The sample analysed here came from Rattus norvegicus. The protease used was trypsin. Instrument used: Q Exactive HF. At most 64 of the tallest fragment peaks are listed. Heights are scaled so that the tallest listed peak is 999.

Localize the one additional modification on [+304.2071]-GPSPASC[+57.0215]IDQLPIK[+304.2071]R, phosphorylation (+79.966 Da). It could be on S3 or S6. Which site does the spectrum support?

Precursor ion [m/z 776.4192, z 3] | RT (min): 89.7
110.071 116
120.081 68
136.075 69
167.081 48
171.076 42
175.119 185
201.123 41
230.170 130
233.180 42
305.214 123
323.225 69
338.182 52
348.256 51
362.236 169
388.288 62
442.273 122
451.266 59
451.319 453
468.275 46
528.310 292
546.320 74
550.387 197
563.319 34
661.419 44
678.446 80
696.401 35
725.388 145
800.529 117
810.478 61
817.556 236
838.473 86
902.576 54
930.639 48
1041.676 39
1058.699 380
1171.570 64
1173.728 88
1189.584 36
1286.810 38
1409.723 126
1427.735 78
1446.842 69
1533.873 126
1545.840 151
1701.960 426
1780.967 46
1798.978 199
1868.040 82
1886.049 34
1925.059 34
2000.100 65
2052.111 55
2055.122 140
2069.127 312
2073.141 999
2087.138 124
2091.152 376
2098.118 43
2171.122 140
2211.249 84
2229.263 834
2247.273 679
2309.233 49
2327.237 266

The modification is assigned to S3: [+304.2071]-GPS[+79.9663]PASC[+57.0215]IDQLPIK[+304.2071]R. Checked against y10 at 1533.873 and y12 at 1701.960: S3 fits, no fit for S6.

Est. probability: 0.98
Peak assignments: y1 175.119; y4 817.556; y5 930.639; y6 1058.699; y7 1173.728; y8 1286.810; y9 1446.842; y10 1533.873; y12 1701.960; b1 362.236; y4-NH3 800.529; y6-NH3 1041.676; y14-H3PO4 1868.040; b3-H3PO4 528.310; b5-H3PO4 696.401; b9-H3PO4 1171.570; parent 2327.237; cleaved tag 305.214